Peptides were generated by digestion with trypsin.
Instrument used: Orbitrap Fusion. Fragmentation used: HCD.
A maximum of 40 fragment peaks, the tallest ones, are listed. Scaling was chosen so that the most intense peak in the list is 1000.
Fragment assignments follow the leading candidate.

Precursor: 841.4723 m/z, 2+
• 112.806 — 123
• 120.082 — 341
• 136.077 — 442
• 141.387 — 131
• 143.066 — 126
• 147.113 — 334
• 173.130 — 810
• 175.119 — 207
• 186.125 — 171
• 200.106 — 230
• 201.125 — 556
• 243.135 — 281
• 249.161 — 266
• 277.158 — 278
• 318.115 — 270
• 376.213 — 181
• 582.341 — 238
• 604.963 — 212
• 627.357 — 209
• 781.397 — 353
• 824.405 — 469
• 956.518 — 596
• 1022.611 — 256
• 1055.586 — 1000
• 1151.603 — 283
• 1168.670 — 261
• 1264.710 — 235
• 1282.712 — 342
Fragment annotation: 120.082 -> imm F, 136.077 -> imm Y, 147.113 -> y(1), 173.130 -> a(2), 200.106 -> int. AQ, 201.125 -> b(2), 627.357 -> b(6), 956.518 -> y(8), 1055.586 -> y(9), 1168.670 -> y(10), 1264.710 -> y(11)-H2O, 1282.712 -> y(11)
ID: SIAQNIVYSAFDIIK - 90%
Calculated monoisotopic mass: 1680.9087 Da; Matched intensity: 58%; Bonds covered: 6 of 14; Observed mass: 1680.930 Da; Order not fixed by the main ion series: S1-I2, A3-Q4, Y8-I14